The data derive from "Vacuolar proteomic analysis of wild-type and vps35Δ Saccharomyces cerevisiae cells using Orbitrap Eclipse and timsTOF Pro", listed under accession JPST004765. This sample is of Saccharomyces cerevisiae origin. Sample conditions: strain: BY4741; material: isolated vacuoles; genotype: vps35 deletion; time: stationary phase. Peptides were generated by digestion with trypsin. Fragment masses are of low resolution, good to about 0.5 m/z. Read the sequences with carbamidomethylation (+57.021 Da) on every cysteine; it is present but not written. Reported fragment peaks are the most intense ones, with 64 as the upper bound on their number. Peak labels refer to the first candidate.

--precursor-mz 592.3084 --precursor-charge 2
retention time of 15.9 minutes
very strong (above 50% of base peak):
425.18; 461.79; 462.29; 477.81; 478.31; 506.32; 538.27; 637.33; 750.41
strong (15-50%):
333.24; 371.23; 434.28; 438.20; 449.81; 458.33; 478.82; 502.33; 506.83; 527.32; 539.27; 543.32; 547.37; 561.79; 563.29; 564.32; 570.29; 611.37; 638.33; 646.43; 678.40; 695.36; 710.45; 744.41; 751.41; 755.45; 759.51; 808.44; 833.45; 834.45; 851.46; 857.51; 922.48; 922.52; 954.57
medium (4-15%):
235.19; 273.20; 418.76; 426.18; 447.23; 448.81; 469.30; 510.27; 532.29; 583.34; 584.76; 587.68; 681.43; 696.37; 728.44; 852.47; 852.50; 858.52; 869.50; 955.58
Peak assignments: y_2 +WK (333.24); y_3 +T (434.28); y_4 +I (547.37); y_5 +V (646.43); y_6 +L (759.51); y_7^2 +H (448.81); y_8^2 +D (506.32); b_4 (425.18); b_5 +L (538.27); b_6 +V (637.33); b_7 +I (750.41); b_8 +T (851.46); b_8-18 (833.45); precursor-18^2 (583.34); b_4 13C (426.18); b_6 13C (638.33); b_7 13C (751.41); b_8-18 13C (834.45); b_8 13C (852.47)
Matches:
- GDDHLVITWK - 0.99
Mods: none
Elemental formula: C54H82N14O16
Calculated mass: 1182.6033 Da
Mass error: -0.9 ppm
From protein: Transcription elongation factor SPT6 (SPT6, P23615)
Position in protein: 1287-1296
Species: Saccharomyces cerevisiae
Residues the ladder does not order: G1-D2, W9-K10